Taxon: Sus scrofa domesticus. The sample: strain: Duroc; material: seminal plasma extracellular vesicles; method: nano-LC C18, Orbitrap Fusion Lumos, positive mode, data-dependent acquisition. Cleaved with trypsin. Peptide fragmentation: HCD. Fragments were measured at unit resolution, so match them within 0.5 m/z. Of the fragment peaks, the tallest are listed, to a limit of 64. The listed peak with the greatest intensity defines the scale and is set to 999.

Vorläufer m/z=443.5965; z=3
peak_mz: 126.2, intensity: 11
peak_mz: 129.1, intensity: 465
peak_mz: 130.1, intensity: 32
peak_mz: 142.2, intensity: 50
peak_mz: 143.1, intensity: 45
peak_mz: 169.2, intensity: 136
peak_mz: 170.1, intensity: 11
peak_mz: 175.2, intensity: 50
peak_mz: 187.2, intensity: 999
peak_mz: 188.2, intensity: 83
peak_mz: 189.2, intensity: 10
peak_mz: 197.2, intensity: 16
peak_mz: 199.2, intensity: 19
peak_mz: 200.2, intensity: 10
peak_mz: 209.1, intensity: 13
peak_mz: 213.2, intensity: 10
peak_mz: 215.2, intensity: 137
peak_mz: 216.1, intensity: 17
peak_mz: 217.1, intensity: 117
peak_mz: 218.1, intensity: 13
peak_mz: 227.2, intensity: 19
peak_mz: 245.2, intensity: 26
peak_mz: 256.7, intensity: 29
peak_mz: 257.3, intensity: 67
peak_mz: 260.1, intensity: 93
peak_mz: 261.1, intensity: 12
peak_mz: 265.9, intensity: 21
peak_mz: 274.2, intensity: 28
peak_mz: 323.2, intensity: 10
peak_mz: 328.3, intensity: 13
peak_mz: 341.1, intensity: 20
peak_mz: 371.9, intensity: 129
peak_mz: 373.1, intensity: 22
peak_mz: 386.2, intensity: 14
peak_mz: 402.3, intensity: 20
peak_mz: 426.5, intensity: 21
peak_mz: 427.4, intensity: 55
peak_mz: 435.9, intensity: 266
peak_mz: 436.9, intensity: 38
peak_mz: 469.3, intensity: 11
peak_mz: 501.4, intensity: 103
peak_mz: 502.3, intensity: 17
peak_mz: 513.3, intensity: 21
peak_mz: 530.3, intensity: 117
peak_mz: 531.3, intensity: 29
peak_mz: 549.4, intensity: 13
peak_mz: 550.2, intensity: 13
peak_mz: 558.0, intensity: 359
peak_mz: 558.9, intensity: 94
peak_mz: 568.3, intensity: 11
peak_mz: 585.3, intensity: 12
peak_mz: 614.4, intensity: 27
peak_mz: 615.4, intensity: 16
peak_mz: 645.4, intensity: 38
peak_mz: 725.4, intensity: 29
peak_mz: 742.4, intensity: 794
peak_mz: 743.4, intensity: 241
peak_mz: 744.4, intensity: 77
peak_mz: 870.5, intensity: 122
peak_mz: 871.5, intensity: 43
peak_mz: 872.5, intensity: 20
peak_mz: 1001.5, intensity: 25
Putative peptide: TILMKPDQKVR (confidence 99%)
Mods: none
Elemental formula: C58H105N17O16S
Error: +2.3 ppm
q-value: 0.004
Observed mass: 1327.768 Da
Order taken from the database: none
Ions assigned: 175.2 is y1, 274.2 is y2, 402.3 is y3, 530.3 is y4, 265.9 is y4++, 645.4 is y5, 742.4 is y6, 371.9 is y6++, 870.5 is y7, 435.9 is y7++, 1001.5 is y8, 501.4 is y8++, 558.0 is y9++, 614.4 is y10++, 215.2 is b2, 513.3 is y4-NH3, 725.4 is y6-NH3, 187.2 is a2, 531.3 is y4 iso1, 743.4 is y6 iso1, 871.5 is y7 iso1